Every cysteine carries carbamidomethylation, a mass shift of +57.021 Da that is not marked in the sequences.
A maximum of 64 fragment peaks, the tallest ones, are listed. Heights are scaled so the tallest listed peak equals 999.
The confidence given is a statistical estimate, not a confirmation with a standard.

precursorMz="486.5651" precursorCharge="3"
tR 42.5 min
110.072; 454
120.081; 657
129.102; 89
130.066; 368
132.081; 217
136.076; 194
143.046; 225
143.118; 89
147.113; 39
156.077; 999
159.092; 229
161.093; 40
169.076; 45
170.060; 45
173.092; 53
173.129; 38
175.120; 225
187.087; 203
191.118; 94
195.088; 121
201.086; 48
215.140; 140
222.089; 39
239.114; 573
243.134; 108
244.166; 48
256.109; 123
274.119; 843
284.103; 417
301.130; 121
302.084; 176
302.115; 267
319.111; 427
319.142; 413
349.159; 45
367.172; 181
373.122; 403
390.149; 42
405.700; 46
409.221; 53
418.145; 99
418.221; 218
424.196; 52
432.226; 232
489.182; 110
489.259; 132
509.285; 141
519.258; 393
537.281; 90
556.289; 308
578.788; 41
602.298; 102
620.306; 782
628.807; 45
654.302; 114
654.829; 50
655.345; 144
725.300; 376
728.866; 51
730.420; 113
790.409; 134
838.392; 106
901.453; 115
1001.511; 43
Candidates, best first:
1. DWTHQGITSLYH [0.99]
Bonds covered: 8 of 11
From protein: Phosphatidate phosphatase LPIN3 (LPIN3, Q9BQK8)
Measured neutral mass: 1456.673 Da
What each peak is:
| m/z | ion |
|---|---|
| 156.077 | y1 |
| 274.119 | a2 |
| 620.306 | y5 |
| 239.114 | int(TH) |
| 110.072 | H immonium |
| 284.103 | b2-H2O |
| 319.142 | y2 |
| 519.258 | y4 |
| 725.300 | b6 |
| 302.115 | b2 |
| 432.226 | y3 |
| 159.092 | W immonium |
| 136.076 | Y immonium |
| 367.172 | int(THQ) |
| 215.140 | int(IT) |
| 790.409 | y7 |
| 301.130 | y2-H2O |
| 901.453 | y8-NH3 |
| 838.392 | b7 |
| 602.298 | y5-H2O |
| 424.196 | int(THQG) |
| 578.788 | y10++ |

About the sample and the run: The sample material stems from Homo sapiens. Frag. method: HCD.